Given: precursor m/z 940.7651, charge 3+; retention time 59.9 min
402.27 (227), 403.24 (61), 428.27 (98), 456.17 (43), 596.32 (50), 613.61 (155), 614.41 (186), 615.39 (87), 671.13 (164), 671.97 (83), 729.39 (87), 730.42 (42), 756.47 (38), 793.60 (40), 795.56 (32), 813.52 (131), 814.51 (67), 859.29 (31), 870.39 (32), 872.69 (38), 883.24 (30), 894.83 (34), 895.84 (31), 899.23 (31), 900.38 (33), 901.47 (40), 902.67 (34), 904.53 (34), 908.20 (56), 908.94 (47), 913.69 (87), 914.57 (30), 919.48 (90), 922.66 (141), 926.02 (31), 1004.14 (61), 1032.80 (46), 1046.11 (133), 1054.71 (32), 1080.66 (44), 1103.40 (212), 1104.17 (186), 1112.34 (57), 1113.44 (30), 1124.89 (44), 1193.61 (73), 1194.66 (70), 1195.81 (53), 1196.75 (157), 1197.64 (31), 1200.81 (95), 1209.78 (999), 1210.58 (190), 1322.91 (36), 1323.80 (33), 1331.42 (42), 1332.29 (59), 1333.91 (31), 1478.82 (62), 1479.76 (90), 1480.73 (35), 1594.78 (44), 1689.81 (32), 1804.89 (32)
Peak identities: [(1209.78, "y25 2+"), (402.27, "b2"), (614.41, "y6"), (671.13, "y13-H2O 2+ or y13-NH3 2+"), (813.52, "b7"), (428.27, "y4"), (615.39, "y6 M+1"), (729.39, "y7"), (1193.61, "b11"), (1194.66, "b11 M+1"), (403.24, "b2 M+1"), (596.32, "y6-H2O"), (1080.66, "b10"), (730.42, "y7 M+1"), (901.47, "y9"), (756.47, "b6")]
Candidate peptides:
1. [+229.1629]-GDP[+15.9949]GPSGPP[+15.9949]GIPGDDGERGDDGEVGPR (35%)
2. something unlisted (65%)

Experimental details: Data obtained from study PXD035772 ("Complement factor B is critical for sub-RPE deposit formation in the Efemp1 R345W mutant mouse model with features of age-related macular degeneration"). The biological material was derived from Mus musculus. Whole eyes minus lens; reduction, alkylation, ethanol-chloroform precipitation, trypsin digestion, TMT11 labelling, pooled, high-pH reversed-phase fractionation into 12 fractions, SPS-MS3 on Orbitrap Fusion Lumos. The proteins were cleaved with trypsin. MS2 spectra: CID, acquired on Orbitrap Fusion Lumos. Fragment masses are of low resolution, good to about 0.5 m/z.